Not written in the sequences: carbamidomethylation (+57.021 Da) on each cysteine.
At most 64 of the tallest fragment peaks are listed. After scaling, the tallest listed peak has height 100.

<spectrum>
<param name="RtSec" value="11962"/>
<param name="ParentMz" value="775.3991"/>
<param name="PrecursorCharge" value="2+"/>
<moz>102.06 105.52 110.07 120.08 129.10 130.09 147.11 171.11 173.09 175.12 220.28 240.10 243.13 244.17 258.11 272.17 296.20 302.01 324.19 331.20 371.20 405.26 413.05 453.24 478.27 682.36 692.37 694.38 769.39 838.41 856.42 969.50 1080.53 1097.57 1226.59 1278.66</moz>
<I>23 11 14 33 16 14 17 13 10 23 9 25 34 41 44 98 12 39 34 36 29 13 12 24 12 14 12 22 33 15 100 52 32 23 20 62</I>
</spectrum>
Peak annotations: 102.06 E immonium; 120.08 F immonium; 129.10 y1-H2O; 130.09 y1-NH3; 147.11 y1; 240.10 int EQ-H2O; 243.13 int IE; 244.17 y2; 258.11 int EQ; 296.20 a3; 324.19 b3; 331.20 y3; 371.20 int IEQ; 453.24 b4; 478.27 y4; 682.36 y6; 694.38 b6; 769.39 y7; 838.41 y8-H2O; 856.42 y8; 969.50 y9; 1080.53 y10-NH3; 1097.57 y10
Sequence: [-17.0265]-QVIEQLSSGFFSPK
Reliability: 0.99
Lower-ranked matches: none in contention
Calculated monoisotopic mass: 1548.7824 Da; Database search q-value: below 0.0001; Protein match: Glycogen phosphorylase, muscle form (PYGM, P11217); Protein positions: 741-754; Residues the ladder does not order: Q1-I3, G9-F10

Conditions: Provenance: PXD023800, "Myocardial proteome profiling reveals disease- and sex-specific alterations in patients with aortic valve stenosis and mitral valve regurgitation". The sample derives from Homo sapiens. Sample conditions: run type: pooled QC; method: Q Exactive HF-X, label-free data-dependent acquisition, unfractionated. Digestion was done with trypsin. Fragmentation = HCD.